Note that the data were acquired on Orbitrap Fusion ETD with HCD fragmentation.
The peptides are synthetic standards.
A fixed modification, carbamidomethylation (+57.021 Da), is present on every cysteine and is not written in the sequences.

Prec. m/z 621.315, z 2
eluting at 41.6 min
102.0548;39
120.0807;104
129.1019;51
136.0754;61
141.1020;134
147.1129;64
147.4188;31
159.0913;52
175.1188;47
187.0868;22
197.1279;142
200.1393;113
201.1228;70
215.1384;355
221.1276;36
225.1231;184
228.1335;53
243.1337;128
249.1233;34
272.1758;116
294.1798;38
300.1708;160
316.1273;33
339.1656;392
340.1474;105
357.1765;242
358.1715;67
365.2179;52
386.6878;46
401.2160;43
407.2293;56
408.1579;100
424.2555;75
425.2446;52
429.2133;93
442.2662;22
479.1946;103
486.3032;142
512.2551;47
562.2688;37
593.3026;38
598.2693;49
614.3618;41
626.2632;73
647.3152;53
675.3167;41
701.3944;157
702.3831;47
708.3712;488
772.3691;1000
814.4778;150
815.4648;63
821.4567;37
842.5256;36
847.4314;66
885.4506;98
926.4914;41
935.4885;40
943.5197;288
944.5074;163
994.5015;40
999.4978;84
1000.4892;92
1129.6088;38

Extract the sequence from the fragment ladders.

The precursor m/z of 621.315 at charge 2+ translates to a neutral mass of 1240.615 Da.

y series, C-terminal end first, starting from the mass of water plus a proton (19.018):
y1 147.1129: +128.0951 = K
y2 294.1798: +147.0669 = F
y3 365.2179: +71.0381 = A
y4 512.2551: +147.0372 = M(+15.99)
y5 675.3167: +163.0616 = Y
y6 772.3691: +97.0524 = P
y7 885.4506: +113.0815 = L/I
y8 999.4978: +114.0472 = N
From the last y ion to the whole peptide (MH+): 242.12 = maybe E + L/I, or K + N; order not shown

With a proton (1.007) as the starting point, the b ladder from the N-terminus reads:
b2 243.1337: +242.1264 = maybe E + L/I, or K + N; order not shown
b3 357.1765: +114.0428 = N

Sequence with mass gaps: [gap 242.1264]NLPYM[+15.9949]AFK. Mass does not tell L from I, so L stands for either.

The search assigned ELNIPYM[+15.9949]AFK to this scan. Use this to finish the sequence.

242.1264 Da is EL, whose residues add up to 242.127.
Whole peptide: calculated 1240.616 Da, measured 1240.615.

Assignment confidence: 0.99
Interpreted peaks:
m/z 772.3691: y6
m/z 708.3712: y6-64
m/z 339.1656: b3-18
m/z 215.1384: a2
m/z 357.1765: b3
m/z 225.1231: b2-18
m/z 243.1337: b2
m/z 200.1393: LN-28 internal
m/z 340.1474: b3-17
m/z 120.0807: imm. F
m/z 479.1946: PYM[+15.9949]A internal
m/z 408.1579: PYM[+15.9949] internal
m/z 885.4506: y7
m/z 1000.4892: y8+i
m/z 999.4978: y8
m/z 626.2632: PYM[+15.9949]AF internal
m/z 147.1129: y1
m/z 136.0754: imm. Y
m/z 228.1335: LN internal
m/z 365.2179: y3
m/z 129.1019: y1-18
m/z 512.2551: y4
m/z 386.6878: y6^2
m/z 675.3167: y5
m/z 935.4885: y8-64
m/z 102.0548: a1
m/z 294.1798: y2
m/z 821.4567: y7-64
Apparently also in the isolation window: IWELSQPLTR (2+), giving y1 175.1188, b2 300.1708, b3 429.2133, y4 486.3032, y5 614.3618, y6 701.3944, y7 814.4778, y8 943.5197, y9 1129.6088